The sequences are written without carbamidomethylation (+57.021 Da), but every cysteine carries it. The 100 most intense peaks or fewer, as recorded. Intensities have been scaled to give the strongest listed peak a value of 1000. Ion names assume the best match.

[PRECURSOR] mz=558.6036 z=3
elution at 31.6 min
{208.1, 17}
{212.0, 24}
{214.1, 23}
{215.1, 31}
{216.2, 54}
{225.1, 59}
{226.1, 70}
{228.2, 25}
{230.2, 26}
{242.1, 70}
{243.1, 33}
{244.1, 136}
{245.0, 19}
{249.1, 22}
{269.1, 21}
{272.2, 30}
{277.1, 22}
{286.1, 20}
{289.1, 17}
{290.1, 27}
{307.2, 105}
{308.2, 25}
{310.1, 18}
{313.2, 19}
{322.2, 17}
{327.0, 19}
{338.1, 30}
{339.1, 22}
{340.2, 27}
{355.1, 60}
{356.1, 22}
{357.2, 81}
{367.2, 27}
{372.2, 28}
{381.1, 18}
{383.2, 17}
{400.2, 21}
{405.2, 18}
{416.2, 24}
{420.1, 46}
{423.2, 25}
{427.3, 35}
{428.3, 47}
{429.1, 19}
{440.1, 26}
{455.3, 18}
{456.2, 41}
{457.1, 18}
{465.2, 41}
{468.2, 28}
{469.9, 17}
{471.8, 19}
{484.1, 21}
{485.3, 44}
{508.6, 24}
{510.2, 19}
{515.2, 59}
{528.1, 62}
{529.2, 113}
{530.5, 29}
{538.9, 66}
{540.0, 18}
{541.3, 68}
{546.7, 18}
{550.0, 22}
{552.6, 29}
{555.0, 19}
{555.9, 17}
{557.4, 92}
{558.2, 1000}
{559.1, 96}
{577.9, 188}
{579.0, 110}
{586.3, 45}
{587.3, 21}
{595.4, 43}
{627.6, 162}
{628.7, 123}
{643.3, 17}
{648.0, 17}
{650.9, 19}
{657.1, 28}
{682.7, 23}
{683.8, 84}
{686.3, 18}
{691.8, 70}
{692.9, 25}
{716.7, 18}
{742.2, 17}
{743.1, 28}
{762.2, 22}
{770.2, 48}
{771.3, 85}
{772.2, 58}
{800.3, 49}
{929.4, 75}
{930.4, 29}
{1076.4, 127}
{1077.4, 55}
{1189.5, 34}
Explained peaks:
307.2 → y_2 +CK
686.3 → y_5 +EHI
800.3 → y_6 +N
929.4 → y_7 +E
465.2 → y_7^2+
1076.4 → y_8 +F
538.9 → y_8^2+
1189.5 → y_9 +I
595.4 → y_9^2+
242.1 → b_2 +IQ
485.3 → b_4 +NE
627.6 → b_10^2+
289.1 → y_2-H2O
290.1 → y_2-NH3
225.1 → b_2-NH3
468.2 → b_4-NH3
552.6 → prec-H2O^3+
930.4 → y_7 13C
1077.4 → y_8 13C
Hits: {"IQNEIFENEHICK": "secure"}
Modified residues: only the fixed ones
Elemental formula: C72H112N20O24S
Monoisotopic mass: 1672.7879 Da
Mass error: +0.6 ppm
Matched intensity: 21%
Bond coverage: 8 of 12
Source protein: Uncharacterized protein YydD (yydD, Q45598)
Residues: 260-272
Protein's organism: Bacillus subtilis
Precursor neutral mass: 1672.789 Da

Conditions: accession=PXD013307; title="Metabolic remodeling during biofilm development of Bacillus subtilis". Sample origin: Bacillus subtilis subsp. subtilis NCIB 3610 = ATCC 6051 = DSM 10. The proteins were cleaved with trypsin. Spectra were acquired by HCD fragmentation. Fragments were measured at unit resolution, so match them within 0.5 m/z.